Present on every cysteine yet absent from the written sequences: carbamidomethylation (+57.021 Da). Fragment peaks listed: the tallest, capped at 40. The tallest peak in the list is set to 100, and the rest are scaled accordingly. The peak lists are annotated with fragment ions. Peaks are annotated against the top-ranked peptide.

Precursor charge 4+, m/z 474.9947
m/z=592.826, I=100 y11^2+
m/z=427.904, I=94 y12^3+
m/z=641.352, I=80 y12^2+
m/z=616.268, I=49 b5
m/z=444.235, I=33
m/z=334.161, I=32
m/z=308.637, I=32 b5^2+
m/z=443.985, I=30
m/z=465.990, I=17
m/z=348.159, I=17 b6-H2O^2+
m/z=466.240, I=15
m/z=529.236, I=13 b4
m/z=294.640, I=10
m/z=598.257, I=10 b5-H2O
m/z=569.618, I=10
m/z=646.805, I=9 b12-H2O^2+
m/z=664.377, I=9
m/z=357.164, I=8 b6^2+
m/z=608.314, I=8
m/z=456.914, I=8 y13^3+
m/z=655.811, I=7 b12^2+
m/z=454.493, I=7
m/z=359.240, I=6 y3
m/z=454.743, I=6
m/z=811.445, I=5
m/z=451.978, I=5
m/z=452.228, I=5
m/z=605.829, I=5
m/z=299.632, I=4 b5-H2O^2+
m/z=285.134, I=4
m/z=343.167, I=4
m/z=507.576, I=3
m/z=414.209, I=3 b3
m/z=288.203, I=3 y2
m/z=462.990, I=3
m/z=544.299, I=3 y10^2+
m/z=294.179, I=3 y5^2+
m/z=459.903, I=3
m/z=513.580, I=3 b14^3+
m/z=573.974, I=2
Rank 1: REQDSPPM[Oxidation]KPGALDAIR 99%
Mods: oxidation on M8 | Chemical formula: C79H133N25O27S | Calculated mass: 1895.9523 Da | Precursor error: -1.4 ppm | Share of listed intensity explained: 68% | Backbone bonds with an ion: 8 of 16 | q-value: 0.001 | Protein's organism: Mus musculus | Observed mass: 1895.950 Da | Order taken from the database: R1-Q3, M8-A12, L13-D14, I16-R17

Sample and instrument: Sample: Mus musculus. Cross-linking mass spectrometry of mouse hippocampal synaptosomes cross-linked with DSSO to map synaptic protein complexes. Three biologically independent replicates were analysed, each fractionated by strong cation exchange. Sample conditions: material: hippocampal synaptosomes; treatment: DSSO cross-linking. Protein cleavage by trypsin. Setup: LTQ Orbitrap, CID.